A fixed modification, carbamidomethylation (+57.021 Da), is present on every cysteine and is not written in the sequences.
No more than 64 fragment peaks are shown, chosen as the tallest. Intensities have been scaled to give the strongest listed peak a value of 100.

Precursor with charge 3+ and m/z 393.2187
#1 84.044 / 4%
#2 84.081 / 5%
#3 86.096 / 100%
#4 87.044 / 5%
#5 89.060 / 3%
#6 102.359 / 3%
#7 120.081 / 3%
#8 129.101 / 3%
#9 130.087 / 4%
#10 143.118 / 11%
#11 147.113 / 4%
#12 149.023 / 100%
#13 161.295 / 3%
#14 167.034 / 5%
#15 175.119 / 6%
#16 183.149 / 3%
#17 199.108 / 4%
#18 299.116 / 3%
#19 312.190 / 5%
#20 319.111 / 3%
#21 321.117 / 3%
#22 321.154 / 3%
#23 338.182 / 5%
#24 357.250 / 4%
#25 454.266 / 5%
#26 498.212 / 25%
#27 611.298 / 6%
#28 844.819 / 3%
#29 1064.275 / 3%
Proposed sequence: IPTLAAICYR (0.99)
Modifications: only the fixed ones | Formula: C53H88N14O14S | Monoisotopic mass: 1176.6325 Da | Intensity explained: 48% | Bonds covered: 5 of 9 | From protein: Citrate synthase (gltA, P56062) | Residues: 169-178 | Protein's organism: Helicobacter pylori | Order taken from the database: I1-T3, L4-A6
Identified fragments:
#1 84.044 / 4% none
#2 84.081 / 5% none
#3 86.096 / 100% Imm-L/I
#4 87.044 / 5% none
#5 89.060 / 3% none
#6 102.359 / 3% none
#7 120.081 / 3% none
#8 129.101 / 3% none
#9 130.087 / 4% none
#10 143.118 / 11% none
#11 147.113 / 4% none
#12 149.023 / 100% none
#13 161.295 / 3% none
#14 167.034 / 5% none
#15 175.119 / 6% y1
#16 183.149 / 3% a2
#17 199.108 / 4% int. PT
#18 299.116 / 3% none
#19 312.190 / 5% b3
#20 319.111 / 3% none
#21 321.117 / 3% none
#22 321.154 / 3% y2-NH3
#23 338.182 / 5% y2
#24 357.250 / 4% none
#25 454.266 / 5% int. PTLAA
#26 498.212 / 25% y3
#27 611.298 / 6% y4
#28 844.819 / 3% none
#29 1064.275 / 3% none

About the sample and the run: Conditions of this sample: organism: Helicobacter pylori. The protein sample was treated with trypsin for digestion.